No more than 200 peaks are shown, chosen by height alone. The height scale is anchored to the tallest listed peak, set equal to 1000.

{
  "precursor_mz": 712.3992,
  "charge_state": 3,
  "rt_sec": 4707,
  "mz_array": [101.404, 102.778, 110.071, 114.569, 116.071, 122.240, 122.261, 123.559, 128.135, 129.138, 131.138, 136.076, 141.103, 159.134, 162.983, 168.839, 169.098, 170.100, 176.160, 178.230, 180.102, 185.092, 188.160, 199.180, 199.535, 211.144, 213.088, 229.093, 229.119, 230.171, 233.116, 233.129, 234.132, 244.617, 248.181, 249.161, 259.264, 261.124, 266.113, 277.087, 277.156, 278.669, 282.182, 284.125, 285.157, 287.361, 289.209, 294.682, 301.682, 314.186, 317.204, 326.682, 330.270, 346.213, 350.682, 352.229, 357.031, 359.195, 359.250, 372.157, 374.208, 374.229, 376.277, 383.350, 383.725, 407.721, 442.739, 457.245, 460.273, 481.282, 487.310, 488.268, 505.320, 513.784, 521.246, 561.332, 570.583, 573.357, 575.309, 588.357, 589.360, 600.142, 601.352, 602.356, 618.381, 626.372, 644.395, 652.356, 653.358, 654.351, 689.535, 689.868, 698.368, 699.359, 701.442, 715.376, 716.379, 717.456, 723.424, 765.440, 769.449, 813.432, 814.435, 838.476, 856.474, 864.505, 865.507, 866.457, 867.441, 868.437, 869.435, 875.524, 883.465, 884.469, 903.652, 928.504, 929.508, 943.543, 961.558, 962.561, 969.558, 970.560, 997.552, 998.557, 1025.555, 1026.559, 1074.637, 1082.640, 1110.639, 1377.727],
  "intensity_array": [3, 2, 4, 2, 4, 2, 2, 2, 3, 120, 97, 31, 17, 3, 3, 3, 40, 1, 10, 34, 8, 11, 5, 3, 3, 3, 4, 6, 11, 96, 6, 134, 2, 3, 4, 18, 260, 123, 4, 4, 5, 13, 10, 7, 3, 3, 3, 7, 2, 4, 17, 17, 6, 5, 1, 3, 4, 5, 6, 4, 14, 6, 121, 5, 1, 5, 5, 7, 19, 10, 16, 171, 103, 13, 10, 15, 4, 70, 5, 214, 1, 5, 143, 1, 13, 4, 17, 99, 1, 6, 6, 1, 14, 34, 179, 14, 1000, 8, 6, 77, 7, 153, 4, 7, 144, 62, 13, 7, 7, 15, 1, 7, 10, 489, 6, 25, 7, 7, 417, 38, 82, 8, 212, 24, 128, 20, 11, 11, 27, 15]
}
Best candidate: (+229.16)-SGNIDPALIPYIM(+15.99)EK(+229.16), probability 99%
Modifications: a TMT 6/10/11-plex tag on the N-terminus, oxidation on M13 and a TMT 6/10/11-plex tag on K15 | Formula: C91[13C]8H161N19[15N]2O28S | Precursor mass error: +0.4 ppm | Intensity explained: 88% | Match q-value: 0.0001 | From protein: Acetate kinase (ackA, P37877) | Residues: 240-254 | Organism: Bacillus subtilis | Precursor neutral mass: 2134.176 Da
Peak annotations:
ion	m/z
reporter ion	128.135
reporter ion	129.138
reporter ion	131.138
imm Y	136.076
int. PA-CO	141.103
int. PA	169.098
int. PA isotope	170.100
int. DP-CO	185.092
int. IP	211.144
int. DP	213.088
int. ID	229.119
intact tag	230.171
int. PY-CO	233.129
int. PY-CO isotope	234.132
int. YI-CO	249.161
int. PY	261.124
int. M(+15.99)E	277.087
int. YI	277.156
int. PAL	282.182
int. DPA	284.125
int. GNI	285.157
a1	289.209
y3-CH4SO++	294.682
b1	317.204
y3++	326.682
y1-NH3	359.250
int. IPY	374.208
y1	376.277
a3	460.273
y2-H2O	487.310
b3	488.268
y2	505.320
int. PYIM(+15.99)	521.246
a4	573.357
y3-CH4SO	588.357
y3-CH4SO isotope	589.360
b4	601.352
b4 isotope	602.356
y8++	626.372
y3	652.356
y3 isotope	653.358
b5-H2O	698.368
b5-NH3	699.359
y4-CH4SO	701.442
b5	716.379
y4	765.440
b6	813.432
b6 isotope	814.435
a7	856.474
y5-CH4SO	864.505
y5-CH4SO isotope	865.507
b7-H2O	866.457
b7-NH3	867.441
b7	884.469
y5	928.504
y5 isotope	929.508
y6-CH4SO	961.558
y6-CH4SO isotope	962.561
a8	969.558
a8 isotope	970.560
b8	997.552
b8 isotope	998.557
y6	1025.555
y6 isotope	1026.559
y7-CH4SO	1074.637
a9	1082.640
b9	1110.639

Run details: The sample was prepared from Bacillus subtilis PY79. Sample details: strain: PY79; material: mature spores; extract: high pH reversed-phase peptide fraction; fraction: 4. Digested with trypsin. Instrument used: Orbitrap Fusion.